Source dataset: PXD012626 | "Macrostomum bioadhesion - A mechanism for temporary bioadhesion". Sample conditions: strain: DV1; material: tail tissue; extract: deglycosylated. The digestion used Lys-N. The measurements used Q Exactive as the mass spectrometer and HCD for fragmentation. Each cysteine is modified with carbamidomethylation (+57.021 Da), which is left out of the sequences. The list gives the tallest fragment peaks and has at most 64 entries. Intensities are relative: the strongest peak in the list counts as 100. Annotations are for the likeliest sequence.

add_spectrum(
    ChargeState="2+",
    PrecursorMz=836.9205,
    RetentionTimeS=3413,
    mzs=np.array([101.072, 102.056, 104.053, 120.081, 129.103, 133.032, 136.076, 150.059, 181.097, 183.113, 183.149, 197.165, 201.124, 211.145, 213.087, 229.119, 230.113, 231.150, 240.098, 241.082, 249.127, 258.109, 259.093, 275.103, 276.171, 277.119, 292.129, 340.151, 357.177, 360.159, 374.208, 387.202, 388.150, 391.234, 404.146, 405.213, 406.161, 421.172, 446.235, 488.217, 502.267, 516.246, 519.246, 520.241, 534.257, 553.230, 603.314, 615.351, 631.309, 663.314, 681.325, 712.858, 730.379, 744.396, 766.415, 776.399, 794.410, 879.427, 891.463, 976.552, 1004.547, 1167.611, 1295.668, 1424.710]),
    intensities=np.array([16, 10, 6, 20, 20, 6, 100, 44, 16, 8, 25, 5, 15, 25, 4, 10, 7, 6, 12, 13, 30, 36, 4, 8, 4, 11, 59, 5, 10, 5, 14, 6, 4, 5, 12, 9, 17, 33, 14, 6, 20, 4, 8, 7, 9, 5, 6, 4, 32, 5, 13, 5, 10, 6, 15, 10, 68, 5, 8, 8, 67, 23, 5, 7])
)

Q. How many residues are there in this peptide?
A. Its length is 13 residues.

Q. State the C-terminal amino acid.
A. The residue is methionine (M).

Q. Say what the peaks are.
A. y1 +M at 150.059 | y2 +V at 249.127 | y7 at 879.427 | b2 +KF at 276.171 | b3 +E at 405.213 | b4 +E at 534.257 | b5 +F at 681.325 | b6 +L at 794.410 | b7 +P at 891.463 | b7^2 at 446.235 | b8 +I at 1004.547 | b9 +Y at 1167.611 | b10 +Q at 1295.668 | b11 +E at 1424.710 | b11^2 at 712.858 | y3-18 at 360.159 | y4-18 at 488.217 | b3-18 at 387.202 | b4-18 at 516.246 | b5-18 at 663.314 | b6-18 at 776.399 | a6 at 766.415 | a8 at 976.552 | int(LP-28) at 183.149 | int(EV-28) at 201.124 | int(LP) at 211.145 | int(EV) at 229.119 | int(QE-28) at 230.113 | int(QE-18) at 240.098 | int(EE-18) at 241.082 | int(QE) at 258.109 | int(EE) at 259.093 | int(FE) at 277.119 | int(YQ) at 292.129 | int(QEV) at 357.177 | int(PIY) at 374.208 | int(FEE-18) at 388.150 | int(FEE) at 406.161 | int(YQE) at 421.172 | int(PIYQ) at 502.267 | int(EEFL) at 519.246 | int(YQEV) at 520.241 | int(FEEF) at 553.230 | int(PIYQE) at 631.309 | int(PIYQEV) at 730.379 | immonium Q at 101.072 | immonium E at 102.056 | immonium M at 104.053 | immonium F at 120.081 | immonium Y at 136.076

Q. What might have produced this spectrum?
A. KFEEFLPIYQEVM - secure, 99%

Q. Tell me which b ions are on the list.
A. b2, b3, b4, b5, b6, b7, b8, b9, b10 and b11.

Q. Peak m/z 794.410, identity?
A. The m/z 794.410 peak is b6, meaning the first 6 residues (KFEEFL), charge 1+.

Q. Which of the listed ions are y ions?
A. y1, y2 and y7.

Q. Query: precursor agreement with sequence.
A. The calculated m/z is 836.9182, so the error is +2.8 ppm.